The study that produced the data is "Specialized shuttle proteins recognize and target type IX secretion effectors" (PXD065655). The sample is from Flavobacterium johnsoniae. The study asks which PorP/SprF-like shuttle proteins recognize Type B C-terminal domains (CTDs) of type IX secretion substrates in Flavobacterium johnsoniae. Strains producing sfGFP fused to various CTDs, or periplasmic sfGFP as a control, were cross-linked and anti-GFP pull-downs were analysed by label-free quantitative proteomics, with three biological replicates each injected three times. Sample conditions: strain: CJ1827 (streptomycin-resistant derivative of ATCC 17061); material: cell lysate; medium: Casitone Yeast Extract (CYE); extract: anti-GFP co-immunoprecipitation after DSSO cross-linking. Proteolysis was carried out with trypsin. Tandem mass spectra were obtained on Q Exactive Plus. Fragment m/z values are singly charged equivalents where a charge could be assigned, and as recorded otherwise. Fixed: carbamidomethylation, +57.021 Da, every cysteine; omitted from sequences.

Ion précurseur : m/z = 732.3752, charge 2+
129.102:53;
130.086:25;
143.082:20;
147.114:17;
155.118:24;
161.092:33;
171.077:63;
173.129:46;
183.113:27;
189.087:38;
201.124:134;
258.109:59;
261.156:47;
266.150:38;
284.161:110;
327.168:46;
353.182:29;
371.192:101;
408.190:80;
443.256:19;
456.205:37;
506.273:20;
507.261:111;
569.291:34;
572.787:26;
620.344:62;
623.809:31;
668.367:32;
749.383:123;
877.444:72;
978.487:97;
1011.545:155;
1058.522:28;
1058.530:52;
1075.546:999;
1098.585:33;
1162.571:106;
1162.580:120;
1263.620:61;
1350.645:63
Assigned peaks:
y1 +K: 147.114
y2 +N: 261.156
y3 +M[+15.9949]: 408.190
y4 +V: 507.261
y5 +I: 620.344
y6 +E: 749.383
y7 +Q: 877.444
y8 +T: 978.487
y9 +P: 1075.546
y10 +S: 1162.580
y11 +T: 1263.620
y12 +S: 1350.645
b2 +IS: 201.124
y1-H2O: 129.102
y1-NH3: 130.086
y9-CH4SO: 1011.545
y9-NH3: 1058.522
y10-CH4SO: 1098.585
y10-H2O^2+: 572.787
y11-NH3^2+: 623.809
b2-H2O: 183.113
b3-H2O: 284.161
b4-H2O: 371.192
b6-H2O: 569.291
a2: 173.129
internal-ST-CO: 161.092
internal-ST-H2O: 171.077
internal-ST: 189.087
internal-QE: 258.109
internal-PTQ: 327.168
Candidate peptides:
1. ISTSPTQEIVM[+15.9949]NK, probability 0.99
Modifications: oxidation on M11 | Elemental formula: C61H106N16O23S | Precursor mass error: +1.4 ppm | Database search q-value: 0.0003 | Protein: Peptidase family M28 (SAMN05444388_103440, A0A1M5LFZ9) | Position in protein: 313-325 | Residues the ladder does not order: none